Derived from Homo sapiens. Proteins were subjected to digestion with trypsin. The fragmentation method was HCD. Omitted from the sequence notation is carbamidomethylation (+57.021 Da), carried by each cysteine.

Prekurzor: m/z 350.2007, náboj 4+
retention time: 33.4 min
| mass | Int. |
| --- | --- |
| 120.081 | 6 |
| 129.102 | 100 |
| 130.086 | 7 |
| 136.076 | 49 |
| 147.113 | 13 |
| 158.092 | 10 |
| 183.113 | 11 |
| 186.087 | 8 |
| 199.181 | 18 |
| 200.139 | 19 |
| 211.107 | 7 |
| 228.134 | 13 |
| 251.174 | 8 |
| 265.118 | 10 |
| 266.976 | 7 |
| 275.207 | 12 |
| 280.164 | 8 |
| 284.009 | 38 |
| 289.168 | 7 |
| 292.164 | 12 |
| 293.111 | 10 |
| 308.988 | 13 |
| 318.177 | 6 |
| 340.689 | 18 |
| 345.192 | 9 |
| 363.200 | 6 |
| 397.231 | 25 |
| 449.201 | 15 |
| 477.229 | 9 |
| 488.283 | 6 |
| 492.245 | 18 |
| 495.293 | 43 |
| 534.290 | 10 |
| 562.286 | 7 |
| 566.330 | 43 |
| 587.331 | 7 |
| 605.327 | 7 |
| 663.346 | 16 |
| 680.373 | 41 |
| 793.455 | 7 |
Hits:
1. AKYELLNAGYKK - 99%
Modifications: none
Calculated mass: 1396.7715 Da
Error: +1.6 ppm
Bonds covered: 9 of 11
Observed mass: 1396.774 Da
Order taken from the database: A1-K2, G9-Y10
Peak assignments:
* 147.11 = y1
* 275.21 = y2
* 495.29 = y4
* 566.33 = y5
* 680.37 = y6
* 340.69 = y6²⁺
* 793.46 = y7
* 397.23 = y7²⁺
* 200.14 = b2
* 363.20 = b3
* 492.25 = b4
* 605.33 = b5
* 562.29 = b10²⁺
* 129.10 = y1-H2O
* 130.09 = y1-NH3
* 663.35 = y6-NH3
* 183.11 = b2-NH3
* 345.19 = b3-H2O
* 158.09 = internal-NA-CO
* 186.09 = internal-NA
* 228.13 = internal-LN
* 265.12 = internal-YE-CO
* 292.16 = internal-KY
* 293.11 = internal-YE
* 534.29 = internal-KYEL
* 136.08 = Imm-Y